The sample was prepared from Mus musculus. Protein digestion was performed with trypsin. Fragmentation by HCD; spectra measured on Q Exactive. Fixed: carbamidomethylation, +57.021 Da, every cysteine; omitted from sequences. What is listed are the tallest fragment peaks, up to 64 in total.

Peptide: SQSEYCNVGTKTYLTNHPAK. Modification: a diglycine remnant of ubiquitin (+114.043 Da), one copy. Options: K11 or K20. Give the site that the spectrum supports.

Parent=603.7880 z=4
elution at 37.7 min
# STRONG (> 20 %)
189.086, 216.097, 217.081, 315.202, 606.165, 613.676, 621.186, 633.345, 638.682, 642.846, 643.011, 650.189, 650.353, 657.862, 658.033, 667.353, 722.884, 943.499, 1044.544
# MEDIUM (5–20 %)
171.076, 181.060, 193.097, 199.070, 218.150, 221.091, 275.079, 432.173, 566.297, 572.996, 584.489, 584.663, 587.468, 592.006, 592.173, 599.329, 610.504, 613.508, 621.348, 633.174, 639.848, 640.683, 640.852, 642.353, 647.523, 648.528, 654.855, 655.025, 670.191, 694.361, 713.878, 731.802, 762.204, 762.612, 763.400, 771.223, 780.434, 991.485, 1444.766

So it is K11: SQSEYCNVGTK(+114.04)TYLTNHPAK. Putting the modification on K11 matches y3 at 315.202, y6 at 667.353 and y8 at 943.499; putting it on K20 does not.

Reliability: secure
Assigned peaks:
| m/z | ion |
|---|---|
| 199.070 | b2-NH3 |
| 216.097 | b2 |
| 218.150 | y2 |
| 315.202 | y3 |
| 432.173 | b4 |
| 566.297 | y5 |
| 667.353 | y6 |
| 694.361 | y11++ |
| 713.878 | y12-H2O++ |
| 722.884 | y12++ |
| 763.400 | y7-NH3 |
| 780.434 | y7 |
| 943.499 | y8 |
| 1044.544 | y9 |
| 1444.766 | y12 |